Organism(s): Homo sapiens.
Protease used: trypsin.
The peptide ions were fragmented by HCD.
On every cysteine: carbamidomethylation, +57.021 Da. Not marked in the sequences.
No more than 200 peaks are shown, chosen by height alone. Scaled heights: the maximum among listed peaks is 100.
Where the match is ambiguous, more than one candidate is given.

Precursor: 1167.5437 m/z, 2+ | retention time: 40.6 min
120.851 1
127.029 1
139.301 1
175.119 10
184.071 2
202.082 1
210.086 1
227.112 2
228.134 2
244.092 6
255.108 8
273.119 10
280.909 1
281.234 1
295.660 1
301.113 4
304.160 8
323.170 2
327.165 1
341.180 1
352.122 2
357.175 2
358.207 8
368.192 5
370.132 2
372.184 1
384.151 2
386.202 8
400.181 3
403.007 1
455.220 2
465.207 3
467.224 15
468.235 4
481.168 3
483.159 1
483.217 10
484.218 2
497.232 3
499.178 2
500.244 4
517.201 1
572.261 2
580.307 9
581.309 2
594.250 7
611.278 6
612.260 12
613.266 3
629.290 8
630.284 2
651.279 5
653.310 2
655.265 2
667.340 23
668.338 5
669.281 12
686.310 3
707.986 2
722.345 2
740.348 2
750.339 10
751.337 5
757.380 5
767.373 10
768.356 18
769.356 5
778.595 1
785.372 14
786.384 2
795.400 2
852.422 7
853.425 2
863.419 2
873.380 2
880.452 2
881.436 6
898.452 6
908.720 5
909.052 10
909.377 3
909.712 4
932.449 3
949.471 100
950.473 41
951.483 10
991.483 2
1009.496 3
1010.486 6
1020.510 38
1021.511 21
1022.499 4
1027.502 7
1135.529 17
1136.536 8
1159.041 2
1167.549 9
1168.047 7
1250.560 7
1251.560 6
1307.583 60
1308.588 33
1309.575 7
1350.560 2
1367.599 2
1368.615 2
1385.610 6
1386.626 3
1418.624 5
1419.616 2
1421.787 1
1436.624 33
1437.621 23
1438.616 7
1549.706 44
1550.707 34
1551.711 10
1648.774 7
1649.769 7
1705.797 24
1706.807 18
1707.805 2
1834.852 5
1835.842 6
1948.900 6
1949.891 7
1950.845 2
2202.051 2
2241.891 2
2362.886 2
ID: GGSALNQ[Deamidated]GVLEGDDAPGQSLYER
Confidence: high
Alternatives: nothing close
Calculated monoisotopic mass: 2333.0771 Da
Precursor error: -1.8 ppm
Cleavages seen: 20 of 22
Taxon: Homo sapiens
Assigned peaks:
175.119 → y1
304.160 → y2
467.224 → y3
580.307 → y4
667.340 → y5
795.400 → y6
852.422 → y7
949.471 → y8
1020.510 → y9
1135.529 → y10
1250.560 → y11
1307.583 → y12
1436.624 → y13
1549.706 → y14
1648.774 → y15
1705.797 → y16
1834.852 → y17
1948.900 → y18
202.082 → b3
273.119 → b4
386.202 → b5
500.244 → b6
629.290 → b7
686.310 → b8
785.372 → b9
898.452 → b10
1027.502 → b11
1385.610 → b15
932.449 → y8-NH3
1418.624 → y13-H2O
184.071 → b3-H2O
255.108 → b4-H2O
368.192 → b5-H2O
483.217 → b6-NH3
611.278 → b7-H2O
612.260 → b7-NH3
669.281 → b8-NH3
767.373 → b9-H2O
768.356 → b9-NH3
880.452 → b10-H2O
881.436 → b10-NH3
1009.496 → b11-H2O
1010.486 → b11-NH3
1367.599 → b15-H2O
358.207 → a5
757.380 → a9
1159.041 → precursor-NH3^2
1167.549 → precursor^2
228.134 → internal LN
244.092 → internal NQ[Deamidated]
301.113 → internal NQ[Deamidated]G
357.175 → internal LNQ[Deamidated]
400.181 → internal NQ[Deamidated]GV
484.218 → b6-NH3+i
581.309 → y4+i
613.266 → b7-NH3+i
668.338 → y5+i
769.356 → b9-NH3+i
853.425 → y7+i
950.473 → y8+i
951.483 → y8+2i
1021.511 → y9+i
1136.536 → y10+i
1168.047 → precursor^2+i
1251.560 → y11+i
1308.588 → y12+i
1386.626 → b15+i
1419.616 → y13-H2O+i
1437.621 → y13+i
1438.616 → y13+2i
1550.707 → y14+i
1551.711 → y14+2i
1649.769 → y15+i
1706.807 → y16+i
1707.805 → y16+2i
1835.842 → y17+i
1949.891 → y18+i